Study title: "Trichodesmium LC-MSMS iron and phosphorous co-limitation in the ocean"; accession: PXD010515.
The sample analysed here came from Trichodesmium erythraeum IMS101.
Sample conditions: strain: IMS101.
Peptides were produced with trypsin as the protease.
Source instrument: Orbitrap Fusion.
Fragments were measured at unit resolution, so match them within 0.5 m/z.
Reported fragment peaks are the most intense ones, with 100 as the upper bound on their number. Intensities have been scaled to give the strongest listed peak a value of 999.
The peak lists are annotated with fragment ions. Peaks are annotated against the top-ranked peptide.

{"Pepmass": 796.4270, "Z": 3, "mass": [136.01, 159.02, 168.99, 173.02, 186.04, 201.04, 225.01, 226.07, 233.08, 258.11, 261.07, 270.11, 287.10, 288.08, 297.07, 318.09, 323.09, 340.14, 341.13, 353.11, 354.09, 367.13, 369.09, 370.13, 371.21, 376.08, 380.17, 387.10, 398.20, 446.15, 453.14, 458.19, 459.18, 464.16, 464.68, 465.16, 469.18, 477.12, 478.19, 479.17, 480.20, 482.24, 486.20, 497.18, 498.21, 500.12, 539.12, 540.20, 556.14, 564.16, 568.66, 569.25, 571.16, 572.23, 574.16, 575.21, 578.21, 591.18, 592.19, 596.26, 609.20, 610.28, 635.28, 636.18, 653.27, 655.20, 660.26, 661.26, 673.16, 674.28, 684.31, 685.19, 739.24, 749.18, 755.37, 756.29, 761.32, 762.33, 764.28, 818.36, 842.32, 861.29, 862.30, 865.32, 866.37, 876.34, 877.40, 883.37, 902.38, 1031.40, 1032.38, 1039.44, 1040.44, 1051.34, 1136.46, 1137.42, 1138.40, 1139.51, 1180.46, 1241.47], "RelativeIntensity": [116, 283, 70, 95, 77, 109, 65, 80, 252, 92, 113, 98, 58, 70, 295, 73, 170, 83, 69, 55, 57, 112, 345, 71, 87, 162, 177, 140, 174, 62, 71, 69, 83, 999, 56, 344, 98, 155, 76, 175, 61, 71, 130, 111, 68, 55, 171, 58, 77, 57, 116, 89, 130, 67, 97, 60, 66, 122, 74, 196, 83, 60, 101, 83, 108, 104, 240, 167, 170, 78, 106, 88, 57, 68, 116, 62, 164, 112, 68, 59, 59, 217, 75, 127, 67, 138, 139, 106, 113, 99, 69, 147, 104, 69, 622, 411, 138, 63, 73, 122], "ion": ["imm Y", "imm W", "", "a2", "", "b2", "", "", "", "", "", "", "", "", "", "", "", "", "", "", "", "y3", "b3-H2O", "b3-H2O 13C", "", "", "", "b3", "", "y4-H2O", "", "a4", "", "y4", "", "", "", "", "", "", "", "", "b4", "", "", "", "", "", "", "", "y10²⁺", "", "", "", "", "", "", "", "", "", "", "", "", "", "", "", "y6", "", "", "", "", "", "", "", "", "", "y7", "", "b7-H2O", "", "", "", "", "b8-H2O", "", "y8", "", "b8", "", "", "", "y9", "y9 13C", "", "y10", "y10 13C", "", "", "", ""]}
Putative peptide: VTWVPAQTVVGIPYDTPVPGYK, 0.99
Calculated monoisotopic mass: 2386.2573 Da; Precursor error: +0.8 ppm; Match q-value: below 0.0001; Protein: Alpha-1,4 glucan phosphorylase (Tery_3694, Q10YB9); Species: Trichodesmium erythraeum; Measured neutral mass: 2386.259 Da